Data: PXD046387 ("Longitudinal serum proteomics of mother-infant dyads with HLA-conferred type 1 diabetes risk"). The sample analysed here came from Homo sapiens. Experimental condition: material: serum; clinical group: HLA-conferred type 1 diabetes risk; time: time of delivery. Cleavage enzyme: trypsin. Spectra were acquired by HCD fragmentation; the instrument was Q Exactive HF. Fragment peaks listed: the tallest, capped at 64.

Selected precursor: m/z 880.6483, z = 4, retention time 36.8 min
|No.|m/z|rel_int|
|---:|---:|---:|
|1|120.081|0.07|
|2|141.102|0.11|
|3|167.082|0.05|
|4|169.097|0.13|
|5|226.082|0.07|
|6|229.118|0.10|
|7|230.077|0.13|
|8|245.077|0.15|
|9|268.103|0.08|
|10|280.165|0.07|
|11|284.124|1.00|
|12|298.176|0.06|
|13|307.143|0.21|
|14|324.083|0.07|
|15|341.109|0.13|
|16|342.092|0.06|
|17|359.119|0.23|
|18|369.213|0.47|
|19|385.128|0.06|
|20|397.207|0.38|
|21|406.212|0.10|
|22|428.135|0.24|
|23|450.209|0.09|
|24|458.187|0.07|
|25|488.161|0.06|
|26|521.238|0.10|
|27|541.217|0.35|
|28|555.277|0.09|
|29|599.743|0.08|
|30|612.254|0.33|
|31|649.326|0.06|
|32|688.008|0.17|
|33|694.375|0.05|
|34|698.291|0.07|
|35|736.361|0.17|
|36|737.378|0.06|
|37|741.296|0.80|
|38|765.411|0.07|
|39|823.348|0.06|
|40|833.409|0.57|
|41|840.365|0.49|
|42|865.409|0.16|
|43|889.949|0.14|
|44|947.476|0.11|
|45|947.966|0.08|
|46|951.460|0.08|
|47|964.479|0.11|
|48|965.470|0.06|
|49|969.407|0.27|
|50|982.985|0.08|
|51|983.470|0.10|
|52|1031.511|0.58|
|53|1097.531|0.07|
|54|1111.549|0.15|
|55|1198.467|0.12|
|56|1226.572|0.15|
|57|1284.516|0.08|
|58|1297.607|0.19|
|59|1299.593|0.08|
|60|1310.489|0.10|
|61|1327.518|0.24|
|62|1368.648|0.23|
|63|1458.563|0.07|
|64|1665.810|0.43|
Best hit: (carb)-SHC(cam)IAEVENDEMPADLPSLAADFVESKDVC(cam)K
How sure: likely, 80%
Precursor neutral mass: 3518.564 Da
Interpreted peaks: 307.143 -> y2+ | 406.212 -> y3+ | 521.238 -> y4+ | 649.326 -> y5+ | 736.361 -> y6+ | 865.409 -> y7+ | 964.479 -> y8+ | 1111.549 -> y9+ | 1226.572 -> y10+ | 1297.607 -> y11+ | 1368.648 -> y12+ | 1665.810 -> y15+ | 833.409 -> y15++ | 889.949 -> y16++ | 982.985 -> y18++ | 1031.511 -> y19++ | 688.008 -> y19+++ | 268.103 -> b2+ | 428.135 -> b3+ | 541.217 -> b4+ | 612.254 -> b5+ | 741.296 -> b6+ | 840.365 -> b7+ | 969.407 -> b8+ | 1198.467 -> b10+ | 599.743 -> b10++ | 1327.518 -> b11+ | 1458.563 -> b12+ | 1310.489 -> b11-NH3+ | 141.102 -> internal PA-CO | 169.097 -> internal PA | 229.118 -> internal EV | 230.077 -> internal ND | 245.077 -> internal DE | 280.165 -> internal LPS-H2O | 284.124 -> internal PAD | 298.176 -> internal LPS | 341.109 -> internal END-H2O | 359.119 -> internal END | 369.213 -> internal PSLA | 397.207 -> internal PADL | 458.187 -> internal VEND | 488.161 -> internal ENDE | 555.277 -> internal PSLAAD | 120.081 -> Imm-F